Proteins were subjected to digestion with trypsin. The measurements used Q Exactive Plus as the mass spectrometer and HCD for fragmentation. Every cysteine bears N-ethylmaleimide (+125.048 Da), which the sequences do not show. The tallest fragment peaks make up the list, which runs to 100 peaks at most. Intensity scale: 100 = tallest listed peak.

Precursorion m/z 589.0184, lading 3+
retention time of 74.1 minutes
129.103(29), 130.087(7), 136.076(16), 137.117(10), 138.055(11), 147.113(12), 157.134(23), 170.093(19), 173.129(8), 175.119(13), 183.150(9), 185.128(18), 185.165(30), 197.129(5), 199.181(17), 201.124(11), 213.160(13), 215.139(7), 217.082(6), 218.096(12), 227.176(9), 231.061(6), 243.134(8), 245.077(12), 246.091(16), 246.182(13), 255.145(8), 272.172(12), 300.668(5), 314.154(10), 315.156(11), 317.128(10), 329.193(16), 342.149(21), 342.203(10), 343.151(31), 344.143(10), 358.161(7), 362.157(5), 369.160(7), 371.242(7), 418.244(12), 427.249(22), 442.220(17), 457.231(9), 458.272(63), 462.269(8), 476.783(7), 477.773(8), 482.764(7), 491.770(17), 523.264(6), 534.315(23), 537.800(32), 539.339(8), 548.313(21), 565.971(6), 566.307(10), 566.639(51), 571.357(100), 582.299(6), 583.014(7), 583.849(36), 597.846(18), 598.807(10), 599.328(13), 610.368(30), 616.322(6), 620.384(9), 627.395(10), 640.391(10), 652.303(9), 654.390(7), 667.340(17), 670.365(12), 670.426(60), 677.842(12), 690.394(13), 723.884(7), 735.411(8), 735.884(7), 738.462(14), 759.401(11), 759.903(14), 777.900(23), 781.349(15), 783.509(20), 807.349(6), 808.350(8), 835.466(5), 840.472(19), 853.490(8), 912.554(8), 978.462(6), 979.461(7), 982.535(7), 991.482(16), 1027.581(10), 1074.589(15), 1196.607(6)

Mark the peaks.
mz,ion
175.119,y1 +R
272.172,y2 +P
371.242,y3 +V
458.272,y4 +S
571.357,y5 +L
670.426,y6 +V
783.509,y7 +L
912.554,y8 +E
1027.581,y9 +D
329.193,b3 +ATR
610.368,b6 +PLA
738.462,b7 +K
853.490,b8 +D
427.249,b8++
982.535,b9 +E
491.770,b9++
548.313,b10++ +L
597.846,b11++ +V
654.390,b12++ +L
255.145,y2-NH3
418.244,b8-H2O++
482.764,b9-H2O++
583.014,p-H2O+++
342.203,internal ELV
358.161,internal DEL
457.231,internal DELV

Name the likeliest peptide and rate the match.
ATRPLAKDELVLSVPR
ID confidence: 0.99

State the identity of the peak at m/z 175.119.
m/z 175.119 = y1; the last residue (R), charge 1+.

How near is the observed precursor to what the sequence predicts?
The error is +4.3 ppm, given a calculated m/z of 589.0159.

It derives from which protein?
Actin-histidine N-methyltransferase (Setd3, Q9W3U1), residues 149 to 164.